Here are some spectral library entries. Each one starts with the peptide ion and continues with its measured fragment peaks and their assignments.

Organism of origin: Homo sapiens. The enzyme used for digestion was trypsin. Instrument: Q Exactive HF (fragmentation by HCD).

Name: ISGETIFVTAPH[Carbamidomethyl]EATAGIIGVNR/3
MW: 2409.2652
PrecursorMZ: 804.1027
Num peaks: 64
173.129 34 a2
175.120 57 y1
187.146 17
197.129 17
201.126 34 b2
215.141 21
240.135 20 b3-H2O
274.105 20 int. SGE
292.140 21 int. PH[Carbamidomethyl]
357.138 25
387.194 18 b4
470.231 34 b5-H2O
488.242 18 b5
558.331 16 y5
617.308 17
647.860 27
696.376 100 y13++
722.431 23
728.419 22
730.397 16
731.891 19 y14++
732.388 23 y14++ M+1
760.393 17
772.416 20
773.396 19 y15-H2O++
782.413 47 y15++
786.411 33
794.887 31
795.395 37
796.388 20
799.440 16
831.959 41 y16++
847.435 15
883.440 18
900.524 24 y9
901.503 17
905.511 89
905.988 86
913.450 19
930.519 24
948.483 19
962.018 20 y18++
962.518 32 y18++ M+1
971.559 38 y10
991.485 16
1006.507 17
1012.598 34
1013.056 20
1047.549 22
1078.548 15
1083.567 29 y11-NH3
1100.597 32 y11
1105.568 15 y21++
1107.558 15
1149.592 20
1150.604 53
1154.579 15
1239.687 21
1294.669 21 y12
1391.762 85 y13
1392.696 64
1393.753 19
1452.755 15
1563.817 22 y15
Chance of being right: 85%

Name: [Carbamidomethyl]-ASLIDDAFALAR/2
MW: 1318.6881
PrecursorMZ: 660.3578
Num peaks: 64
101.072 73 a1
102.056 16
110.072 9
120.081 57 imm F
129.102 18
136.077 25
143.082 9
143.118 21
147.113 12
157.133 11 int. AL-CO
169.134 10
171.077 39
171.112 9
173.129 12 int. SL-CO
175.120 41 y1
185.129 11 int. AL
185.165 11
188.103 20 a2
197.128 13
198.088 78 b2-H2O
199.181 26 int. LI-CO
201.125 15 int. SL
213.088 8
213.160 7
215.139 7
216.099 43 b2
227.177 16 int. LI
232.141 15
243.136 7
246.158 10 y2
266.150 7
311.172 56 b3-H2O
329.182 13 b3
338.152 12
430.272 11 y4
444.220 12
557.301 8 b5
577.339 13 y5
616.364 15
633.317 9
642.355 9
648.387 36 y6
649.375 12
651.368 7
658.349 13
664.326 7
687.360 8
697.331 7
698.335 9
735.382 7
746.395 10 y7-NH3
763.411 33 y7
764.401 13
811.412 7
878.442 100 y8
886.466 8
895.419 9
991.524 82 y9
994.466 9
1093.526 10
1104.622 49 y10
1105.607 27
1191.643 23 y11
1192.614 11
Chance of being right: 85%